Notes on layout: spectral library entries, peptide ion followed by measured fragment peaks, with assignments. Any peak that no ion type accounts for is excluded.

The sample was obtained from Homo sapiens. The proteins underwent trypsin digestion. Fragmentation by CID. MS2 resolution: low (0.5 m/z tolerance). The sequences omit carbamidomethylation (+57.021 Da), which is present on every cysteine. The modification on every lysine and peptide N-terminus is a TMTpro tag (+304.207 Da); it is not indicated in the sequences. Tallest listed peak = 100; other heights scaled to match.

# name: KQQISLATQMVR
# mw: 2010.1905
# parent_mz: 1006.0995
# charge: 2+
# Peak m/z;Abund;assignment
634.38;35;y(5)
689.65;33;b(7)^2
705.33;30;y(6)
737.51;82;b(1)
738.53;25;b(1)+i
804.08;35;b(9)^2
865.61;35;b(2)
869.66;44;b(10)^2
905.54;100;y(8)
906.57;45;y(8)+i
919.22;39;b(11)^2
993.75;28;b(3)
997.29;44;prec-H2O^2
1018.64;33;y(9)
1106.77;63;b(4)
1107.71;25;b(4)+i
1146.64;44;y(10)
1147.65;26;y(10)+i
1193.79;25;b(5)
1274.73;84;y(11)
1275.68;42;y(11)+i
1306.84;27;b(6)
1377.92;29;b(7)
1837.08;29;b(11)
Confidence: confident